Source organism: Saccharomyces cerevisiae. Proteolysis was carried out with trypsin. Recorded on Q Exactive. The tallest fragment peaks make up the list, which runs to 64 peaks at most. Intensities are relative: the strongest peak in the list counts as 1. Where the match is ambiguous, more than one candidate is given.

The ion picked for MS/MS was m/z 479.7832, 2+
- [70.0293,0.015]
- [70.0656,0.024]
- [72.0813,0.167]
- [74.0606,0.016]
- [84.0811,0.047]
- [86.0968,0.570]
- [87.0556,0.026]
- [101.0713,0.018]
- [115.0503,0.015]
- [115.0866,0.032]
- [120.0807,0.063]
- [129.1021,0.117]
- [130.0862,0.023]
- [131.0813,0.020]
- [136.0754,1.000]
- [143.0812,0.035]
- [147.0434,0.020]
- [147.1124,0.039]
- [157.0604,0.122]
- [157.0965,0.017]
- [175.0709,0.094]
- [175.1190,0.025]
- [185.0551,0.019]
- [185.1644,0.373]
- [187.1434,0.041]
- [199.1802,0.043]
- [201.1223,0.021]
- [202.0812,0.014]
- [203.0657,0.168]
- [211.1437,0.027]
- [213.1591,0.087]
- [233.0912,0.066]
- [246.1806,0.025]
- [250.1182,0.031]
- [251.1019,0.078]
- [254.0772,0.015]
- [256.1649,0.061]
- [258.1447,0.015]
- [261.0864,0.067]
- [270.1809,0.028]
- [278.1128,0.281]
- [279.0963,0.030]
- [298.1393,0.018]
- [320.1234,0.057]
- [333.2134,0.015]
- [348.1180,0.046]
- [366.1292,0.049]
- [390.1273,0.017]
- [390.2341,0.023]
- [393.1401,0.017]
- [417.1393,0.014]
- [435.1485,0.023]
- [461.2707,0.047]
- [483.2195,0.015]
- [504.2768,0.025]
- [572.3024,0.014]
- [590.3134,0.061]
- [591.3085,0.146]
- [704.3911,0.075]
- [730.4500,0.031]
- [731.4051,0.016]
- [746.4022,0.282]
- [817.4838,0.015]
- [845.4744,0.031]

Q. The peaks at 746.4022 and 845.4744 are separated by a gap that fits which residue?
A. The gap is 99.0722, which matches valine (V), residue mass 99.0684.

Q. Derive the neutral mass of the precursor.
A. With 1.00728 as the proton mass, (m/z − 1.00728) × 2 = 957.552 Da.

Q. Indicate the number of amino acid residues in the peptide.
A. The peptide has 10 residues.

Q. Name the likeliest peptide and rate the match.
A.
1. LVGVEAGSVK - 0.99

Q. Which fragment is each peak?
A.
  86.0968 imm(L/I)
  185.1644 a2+
  746.4022 y8+
  72.0813 imm(V)
  129.1021 y1-H2O+
  213.1591 b2+
  590.3134 y6+
  84.0811 imm(K-NH3)
  461.2707 y5+
  147.1124 y1+
  845.4744 y9+
  270.1809 b3+
  246.1806 y2+
  130.0862 y1-NH3+
  390.2341 y4+
  333.2134 y3+
  572.3024 y6-H2O+
Probably mixed in: AALLSSGNVK/2 at m/z 480.28, with b2+ 143.0812, b3+ 256.1649, y5+ 504.2768, y6+ 591.3085, y7+ 704.3911